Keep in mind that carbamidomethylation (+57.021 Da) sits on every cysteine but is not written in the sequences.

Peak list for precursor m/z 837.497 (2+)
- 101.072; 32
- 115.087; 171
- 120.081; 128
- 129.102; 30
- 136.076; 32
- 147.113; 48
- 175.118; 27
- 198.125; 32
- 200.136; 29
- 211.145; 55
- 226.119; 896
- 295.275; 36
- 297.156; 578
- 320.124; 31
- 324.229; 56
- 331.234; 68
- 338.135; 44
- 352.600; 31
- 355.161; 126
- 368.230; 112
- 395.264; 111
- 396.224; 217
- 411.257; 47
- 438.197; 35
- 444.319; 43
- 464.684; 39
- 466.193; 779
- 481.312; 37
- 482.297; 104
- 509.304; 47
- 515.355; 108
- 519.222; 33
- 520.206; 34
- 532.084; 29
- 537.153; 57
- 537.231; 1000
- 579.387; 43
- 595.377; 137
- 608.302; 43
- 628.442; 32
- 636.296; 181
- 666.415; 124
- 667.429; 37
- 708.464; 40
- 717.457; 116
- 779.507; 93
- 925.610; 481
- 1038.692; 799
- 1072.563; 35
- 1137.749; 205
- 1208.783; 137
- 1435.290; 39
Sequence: (-17.03)-QEPQAVLSPLIAIALK (99%)
PTMs: cyclisation to pyroglutamate on the N-terminus
Formula: C78H132N18O22
Matched intensity: 78%
Backbone bonds with an ion: 11 of 15
Residues the ladder does not order: Q1-E2, S8-L10, A14-L15
Labelled peaks: 147.113 -> y(1)+ +K; 331.234 -> y(3)+ +AL; 444.319 -> y(4)+ +I; 515.355 -> y(5)+ +A; 628.442 -> y(6)+ +I; 925.610 -> y(9)+ +SPL; 1038.692 -> y(10)+ +L; 717.457 -> y(14)++; 338.135 -> b(3)+ +(-17.03)-QEP; 466.193 -> b(4)+ +Q; 537.231 -> b(5)+ +A; 636.296 -> b(6)+ +V; 129.102 -> y(1)-H2O+; 320.124 -> b(3)-H2O+; 519.222 -> b(5)-H2O+; 520.206 -> b(5)-NH3+; 438.197 -> a(4)+; 608.302 -> a(6)+; 198.125 -> int PQ-CO; 211.145 -> int PL; 226.119 -> int PQ; 297.156 -> int PQA; 324.229 -> int PLI; 355.161 -> int EPQ; 395.264 -> int PLIA; 396.224 -> int PQAV; 411.257 -> int LSPL; 579.387 -> int PLIAIA; 101.072 -> imm Q

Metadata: Sample: Homo sapiens. Recorded for this sample: material: prostate tissue, formalin-fixed paraffin-embedded; method: Super-SILAC spike-in standard, SAX fractionation, Q Exactive; extract: whole cell protein extract, FASP digest. Fragmentation was carried out by HCD.